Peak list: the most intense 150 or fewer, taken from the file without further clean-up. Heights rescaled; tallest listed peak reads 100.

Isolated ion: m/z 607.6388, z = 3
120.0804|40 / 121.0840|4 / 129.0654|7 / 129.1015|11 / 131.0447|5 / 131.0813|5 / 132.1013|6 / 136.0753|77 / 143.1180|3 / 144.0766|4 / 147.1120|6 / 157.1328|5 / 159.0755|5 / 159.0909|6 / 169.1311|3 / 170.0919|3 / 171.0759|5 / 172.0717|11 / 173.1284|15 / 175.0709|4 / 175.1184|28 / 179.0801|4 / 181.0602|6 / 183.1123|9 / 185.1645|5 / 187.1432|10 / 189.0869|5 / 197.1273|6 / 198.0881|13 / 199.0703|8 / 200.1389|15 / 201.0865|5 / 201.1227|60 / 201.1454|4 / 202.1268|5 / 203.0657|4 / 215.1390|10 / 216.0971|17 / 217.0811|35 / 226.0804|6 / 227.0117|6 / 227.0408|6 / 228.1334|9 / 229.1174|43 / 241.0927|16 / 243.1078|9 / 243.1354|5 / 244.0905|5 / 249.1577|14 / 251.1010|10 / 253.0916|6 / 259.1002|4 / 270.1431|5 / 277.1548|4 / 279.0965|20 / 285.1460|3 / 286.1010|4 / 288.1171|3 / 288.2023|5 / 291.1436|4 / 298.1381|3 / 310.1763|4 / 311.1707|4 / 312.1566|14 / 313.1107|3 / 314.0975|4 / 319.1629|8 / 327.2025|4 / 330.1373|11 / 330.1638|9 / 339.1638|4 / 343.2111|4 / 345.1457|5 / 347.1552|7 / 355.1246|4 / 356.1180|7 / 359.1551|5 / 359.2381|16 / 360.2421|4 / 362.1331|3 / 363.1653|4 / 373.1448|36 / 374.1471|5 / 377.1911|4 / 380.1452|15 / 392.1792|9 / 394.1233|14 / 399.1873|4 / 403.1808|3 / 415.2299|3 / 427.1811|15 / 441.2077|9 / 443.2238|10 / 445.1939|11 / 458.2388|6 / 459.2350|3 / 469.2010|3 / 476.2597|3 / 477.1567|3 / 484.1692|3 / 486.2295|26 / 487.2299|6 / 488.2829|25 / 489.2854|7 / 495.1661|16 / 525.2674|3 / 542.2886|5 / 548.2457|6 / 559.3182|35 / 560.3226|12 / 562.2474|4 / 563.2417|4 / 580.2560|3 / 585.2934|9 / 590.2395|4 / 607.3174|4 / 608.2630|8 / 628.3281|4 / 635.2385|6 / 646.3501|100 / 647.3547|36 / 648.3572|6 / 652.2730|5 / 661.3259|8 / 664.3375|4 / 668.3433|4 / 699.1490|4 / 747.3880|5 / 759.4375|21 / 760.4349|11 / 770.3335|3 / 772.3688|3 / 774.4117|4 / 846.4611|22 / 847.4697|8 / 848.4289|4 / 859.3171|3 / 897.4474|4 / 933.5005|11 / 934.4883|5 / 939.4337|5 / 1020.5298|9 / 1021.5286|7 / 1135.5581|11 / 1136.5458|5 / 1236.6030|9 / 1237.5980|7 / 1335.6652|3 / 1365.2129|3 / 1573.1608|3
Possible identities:
1. [Carbamyl]-SQNIVTDSSSLSAEAIR: 70%
Observed mass: 1819.895 Da
Marked peaks: b1 (131.0447) | y1 (175.1184) | b2-H2O (241.0927) | b2 (259.1002) | internal SAE (288.1171) | y2 (288.2023) | internal NIV (327.2025) | a3 (345.1457) | b3-NH3 (356.1180) | internal SAEA (359.1551) | y3 (359.2381) | y3 iso1 (360.2421) | b3 (373.1448) | b3 iso1 (374.1471) | internal VTDS (403.1808) | b4-NH3 (469.2010) | b4 (486.2295) | b4 iso1 (487.2299) | y4 (488.2829) | y4 iso1 (489.2854) | y5-NH3 (542.2886) | y5 (559.3182) | y5 iso1 (560.3226) | b5 (585.2934) | y6 (646.3501) | y6 iso1 (647.3547) | y6 iso2 (648.3572) | y13²⁺ (668.3433) | y7 (759.4375) | y7 iso1 (760.4349) | y8 (846.4611) | y8 iso1 (847.4697) | y9 (933.5005) | y10 (1020.5298) | y10 iso1 (1021.5286) | y11 (1135.5581) | y12 (1236.6030) | y12 iso1 (1237.5980) | y13 (1335.6652)

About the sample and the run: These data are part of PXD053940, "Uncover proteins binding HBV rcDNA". The sample was prepared from Homo sapiens. Experimental condition: strain: HepG2-NTCP-K7; material: cell extract; time: 5 min; extract: streptavidin bead pull-down, urea elution. For digestion, trypsin was used. Instrument: Orbitrap Exploris 480; fragmentation: HCD.